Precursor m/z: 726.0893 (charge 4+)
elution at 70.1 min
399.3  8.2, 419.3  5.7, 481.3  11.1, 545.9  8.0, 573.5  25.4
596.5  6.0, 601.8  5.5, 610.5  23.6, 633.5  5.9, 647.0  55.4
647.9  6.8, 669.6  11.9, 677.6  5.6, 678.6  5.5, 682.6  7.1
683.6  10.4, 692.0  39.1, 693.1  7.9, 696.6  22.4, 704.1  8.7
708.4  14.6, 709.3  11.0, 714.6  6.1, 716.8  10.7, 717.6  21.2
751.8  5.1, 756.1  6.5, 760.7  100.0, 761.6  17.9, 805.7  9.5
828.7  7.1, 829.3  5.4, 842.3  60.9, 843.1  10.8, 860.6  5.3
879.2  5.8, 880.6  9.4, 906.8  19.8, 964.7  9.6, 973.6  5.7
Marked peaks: 973.6 y9, 573.5 y11(2+), 647.0 y12(2+), 696.6 y13(2+), 760.7 y15(2+), 842.3 y16(2+), 906.8 y17(2+), 880.6 y24(3+), 419.3 b3, 545.9 b9(2+), 610.5 b10(2+), 692.0 b11(2+), 805.7 b14(2+), 879.2 b15(2+)
Possible peptides:
1. VYRPTDENDEYAGVFGDNGAENVNKK | 90%
Chemical formula: C124H185N35O46
Mass error: +2.3 ppm
Explained intensity: 63%
From protein: Urease subunit beta (ureB, A6QJC9)
Residues: 106-131
Taxon: Staphylococcus aureus
Observed mass: 2900.328 Da
Residues whose order the peaks leave open: V1-Y2, P4-D9, A12-G13, G16-D17, N18-K26

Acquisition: Species sampled: Staphylococcus aureus subsp. aureus str. Newman. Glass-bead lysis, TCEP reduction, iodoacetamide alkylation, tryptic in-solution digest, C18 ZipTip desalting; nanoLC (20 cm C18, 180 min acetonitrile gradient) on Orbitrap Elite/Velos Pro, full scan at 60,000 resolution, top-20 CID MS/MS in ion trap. Proteolytic enzyme: trypsin. How were the ions fragmented? By CID. Fragment tolerance: 0.5 m/z.